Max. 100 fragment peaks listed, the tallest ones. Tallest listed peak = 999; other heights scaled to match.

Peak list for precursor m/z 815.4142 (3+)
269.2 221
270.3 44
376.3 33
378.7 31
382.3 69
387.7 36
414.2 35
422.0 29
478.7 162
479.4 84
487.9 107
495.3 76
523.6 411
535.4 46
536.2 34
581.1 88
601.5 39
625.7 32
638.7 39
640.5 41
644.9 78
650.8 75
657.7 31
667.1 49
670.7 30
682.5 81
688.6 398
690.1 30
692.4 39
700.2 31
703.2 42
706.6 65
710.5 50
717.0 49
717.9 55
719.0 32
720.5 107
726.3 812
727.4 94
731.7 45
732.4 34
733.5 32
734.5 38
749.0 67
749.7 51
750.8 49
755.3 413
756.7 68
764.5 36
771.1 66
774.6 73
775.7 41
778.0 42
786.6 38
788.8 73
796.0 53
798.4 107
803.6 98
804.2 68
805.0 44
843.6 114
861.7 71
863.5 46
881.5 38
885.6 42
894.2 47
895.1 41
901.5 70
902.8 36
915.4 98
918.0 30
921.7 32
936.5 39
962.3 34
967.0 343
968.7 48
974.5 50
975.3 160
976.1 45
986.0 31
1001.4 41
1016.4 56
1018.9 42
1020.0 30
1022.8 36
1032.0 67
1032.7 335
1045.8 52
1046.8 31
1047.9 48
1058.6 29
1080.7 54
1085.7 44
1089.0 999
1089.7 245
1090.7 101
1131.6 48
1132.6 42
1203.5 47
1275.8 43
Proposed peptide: (tmt)-AISAMASLADDPAQNTYLISY (0.90)
Modifications: a TMT 6/10/11-plex tag on the N-terminus
Elemental formula: C105[13C]4H171N24[15N]O36S
Calculated monoisotopic mass: 2443.2144 Da
Backbone bonds with an ion: 8 of 20
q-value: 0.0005
Precursor neutral mass: 2443.221 Da
Cleavage: one end was not made by the enzyme
Residues whose order the peaks leave open: A1-I2, S3-L8, P12-Y17, S20-Y21
Labelled peaks: y2 (269.2); y3 (382.3); b2 (414.2); b8++ (487.9); y4 (495.3); b9++ (523.6); b10++ (581.1); b15++ or b7-H2O (843.6); b8 (974.5); b17++ (975.3); b19++ (1089.0); b11 (1275.8)

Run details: Sample from Paratrimastix pyriformis. Conditions of this sample: material: cells; tmt channels: differential centrifugation subcellular fractions (LOPIT). Digested with trypsin. Acquisition details: instrument Orbitrap Fusion, fragmentation CID. Fragment m/z values are accurate only to about 0.5.